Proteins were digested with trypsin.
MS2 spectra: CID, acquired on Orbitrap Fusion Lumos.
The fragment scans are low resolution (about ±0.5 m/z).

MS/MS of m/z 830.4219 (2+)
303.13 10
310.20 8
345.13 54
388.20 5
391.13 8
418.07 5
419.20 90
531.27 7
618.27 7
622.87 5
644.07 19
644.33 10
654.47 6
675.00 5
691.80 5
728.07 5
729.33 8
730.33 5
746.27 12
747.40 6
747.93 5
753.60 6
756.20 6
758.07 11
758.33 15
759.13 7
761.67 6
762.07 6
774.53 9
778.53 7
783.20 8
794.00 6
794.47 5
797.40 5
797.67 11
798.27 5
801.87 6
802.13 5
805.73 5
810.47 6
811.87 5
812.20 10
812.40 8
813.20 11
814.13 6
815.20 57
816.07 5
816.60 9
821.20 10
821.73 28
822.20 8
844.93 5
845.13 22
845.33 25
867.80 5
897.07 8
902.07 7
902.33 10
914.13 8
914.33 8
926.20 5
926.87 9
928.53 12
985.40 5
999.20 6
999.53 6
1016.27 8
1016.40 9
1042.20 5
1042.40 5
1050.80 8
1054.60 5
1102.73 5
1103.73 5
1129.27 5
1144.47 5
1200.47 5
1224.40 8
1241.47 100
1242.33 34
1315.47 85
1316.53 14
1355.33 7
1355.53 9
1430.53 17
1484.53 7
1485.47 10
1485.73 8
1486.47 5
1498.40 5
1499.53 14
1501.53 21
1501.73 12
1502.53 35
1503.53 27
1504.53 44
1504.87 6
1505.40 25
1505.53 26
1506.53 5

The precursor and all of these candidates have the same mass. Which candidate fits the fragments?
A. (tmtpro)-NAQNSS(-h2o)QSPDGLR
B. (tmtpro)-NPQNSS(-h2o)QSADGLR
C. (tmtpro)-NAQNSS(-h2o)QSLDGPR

Option B: (tmtpro)-NPQNSS(-h2o)QSADGLR. Looking at matched b and y ions, we get 12 for A, 19 for B and 9 for C.

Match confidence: 85%
Fragment assignments: y3 345.13, a1 391.13, b1 419.20, y5 531.27, y6 618.27, b3 644.33, y7-NH3 729.33, y7 746.27, y7 iso1 747.40, b4 758.33, y8-NH3 798.27, y8 815.20, y8 iso1 816.07, precursor-H2O 2+ 821.20, b5 845.33, y9 902.33, b6 914.33, y10 1016.40, b7 1042.40, y11 1144.47, b9 1200.47, y12-NH3 1224.40, y12 1241.47, y12 iso1 1242.33, b10 1315.47, b10 iso1 1316.53, b11-NH3 1355.53, b12 1485.73